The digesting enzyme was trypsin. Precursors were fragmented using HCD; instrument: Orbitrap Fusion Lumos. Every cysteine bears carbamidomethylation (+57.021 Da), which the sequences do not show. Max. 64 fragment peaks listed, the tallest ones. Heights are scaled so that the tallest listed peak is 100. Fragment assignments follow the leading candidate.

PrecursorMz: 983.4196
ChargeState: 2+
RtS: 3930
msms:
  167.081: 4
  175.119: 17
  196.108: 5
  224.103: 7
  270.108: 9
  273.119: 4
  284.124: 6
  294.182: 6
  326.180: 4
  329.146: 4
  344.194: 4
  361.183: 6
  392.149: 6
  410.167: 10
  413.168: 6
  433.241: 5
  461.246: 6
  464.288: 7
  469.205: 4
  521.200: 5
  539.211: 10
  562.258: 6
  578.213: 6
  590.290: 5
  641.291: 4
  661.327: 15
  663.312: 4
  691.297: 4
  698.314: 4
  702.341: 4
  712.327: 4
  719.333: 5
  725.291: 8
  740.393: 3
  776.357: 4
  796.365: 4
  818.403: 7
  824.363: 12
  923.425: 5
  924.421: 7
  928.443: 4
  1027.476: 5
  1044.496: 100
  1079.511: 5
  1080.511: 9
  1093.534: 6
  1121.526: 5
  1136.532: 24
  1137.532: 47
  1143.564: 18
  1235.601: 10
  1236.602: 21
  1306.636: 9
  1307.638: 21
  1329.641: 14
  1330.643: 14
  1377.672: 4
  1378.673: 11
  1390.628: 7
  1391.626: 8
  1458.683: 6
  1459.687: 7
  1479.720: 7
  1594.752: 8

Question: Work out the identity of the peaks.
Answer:
- 175.119: y1
- 461.246: y4
- 590.290: y5
- 719.333: y6
- 818.403: y7
- 1044.496: y9
- 1143.564: y10
- 1329.641: y11
- 1458.683: y12
- 1027.476: y9-17
- 224.103: b3-98
- 410.167: b5-98
- 539.211: b6-98
- 725.291: b7-98
- 824.363: b8-98
- 284.124: internal PGE
- 413.168: internal PGEE
- 698.314: internal PGEEWV
- 1330.643: y11 13C
- 1459.687: y12 13C

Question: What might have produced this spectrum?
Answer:
1) GS(ph)PGEEWVPEVEEASQR (prob. 99%)

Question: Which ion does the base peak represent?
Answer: You are looking at y9 at m/z 1044.496, which corresponds to the last 9 residues (PEVEEASQR), charge 1+.

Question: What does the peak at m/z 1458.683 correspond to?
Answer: m/z 1458.683 is y12: the last 12 residues (EWVPEVEEASQR), charge 1+.

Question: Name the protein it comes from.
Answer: Formin-2 (Fmn2, Q9JL04), residues 338 to 354.

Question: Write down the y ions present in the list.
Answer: y1, y4, y5, y6, y7, y9, y10, y11 and y12.